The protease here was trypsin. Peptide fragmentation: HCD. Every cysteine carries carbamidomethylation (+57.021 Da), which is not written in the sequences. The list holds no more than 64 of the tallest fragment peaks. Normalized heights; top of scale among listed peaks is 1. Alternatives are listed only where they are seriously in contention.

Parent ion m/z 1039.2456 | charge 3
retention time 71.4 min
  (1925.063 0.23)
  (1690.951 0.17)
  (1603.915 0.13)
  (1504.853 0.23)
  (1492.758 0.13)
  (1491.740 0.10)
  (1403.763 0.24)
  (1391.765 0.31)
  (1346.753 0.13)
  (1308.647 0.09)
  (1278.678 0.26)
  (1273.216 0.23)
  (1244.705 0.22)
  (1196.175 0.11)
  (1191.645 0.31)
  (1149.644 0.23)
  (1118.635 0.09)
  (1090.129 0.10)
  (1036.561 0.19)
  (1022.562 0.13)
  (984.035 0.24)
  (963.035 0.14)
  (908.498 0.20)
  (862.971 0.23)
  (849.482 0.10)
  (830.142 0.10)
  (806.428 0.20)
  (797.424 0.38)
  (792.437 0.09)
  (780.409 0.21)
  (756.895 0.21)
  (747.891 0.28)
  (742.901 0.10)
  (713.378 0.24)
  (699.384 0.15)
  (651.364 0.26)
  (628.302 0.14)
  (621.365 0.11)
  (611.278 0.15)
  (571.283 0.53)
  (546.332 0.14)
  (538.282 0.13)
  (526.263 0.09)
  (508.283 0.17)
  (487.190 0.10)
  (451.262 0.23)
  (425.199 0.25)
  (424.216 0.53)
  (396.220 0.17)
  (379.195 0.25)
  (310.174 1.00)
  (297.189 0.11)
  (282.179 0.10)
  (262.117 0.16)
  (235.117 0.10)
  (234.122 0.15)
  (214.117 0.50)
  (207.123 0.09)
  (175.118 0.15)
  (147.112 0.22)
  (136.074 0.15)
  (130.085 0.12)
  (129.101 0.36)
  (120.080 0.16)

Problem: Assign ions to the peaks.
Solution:
147.11	y1
425.20	y3
538.28	y4
651.36	y5
780.41	y6
908.50	y7
1036.56	y8
1149.64	y9
1278.68	y10
1391.77	y11
1504.85	y12
1603.92	y13
1690.95	y14
1925.06	y16
963.04	y16^2
1196.18	y21^2
1244.71	y22^2
1273.22	y23^2
1346.75	y24^2
310.17	b3
424.22	b4
571.28	b5
628.30	b6
1191.65	b12
713.38	b14^2
756.90	b15^2
806.43	b16^2
862.97	b17^2
984.04	b19^2
1403.76	b26^2
129.10	y1-H2O
130.09	y1-NH3
611.28	b6-NH3
747.89	b15-H2O^2
797.42	b16-H2O^2
282.18	a3
396.22	a4
207.12	int PH-CO
214.12	int VN
234.12	int NF-CO
235.12	int PH
262.12	int NF
297.19	int PAK
451.26	int PGPAK
120.08	F immonium
136.07	Y immonium

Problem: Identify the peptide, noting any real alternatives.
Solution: [-17.0265]-QVVNFGPGPAKLPHSVLLEIQKELLDYK (high, 99%)

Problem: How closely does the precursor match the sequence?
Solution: The calculated m/z equals 1039.2445; accordingly, the error equals +1.0 ppm.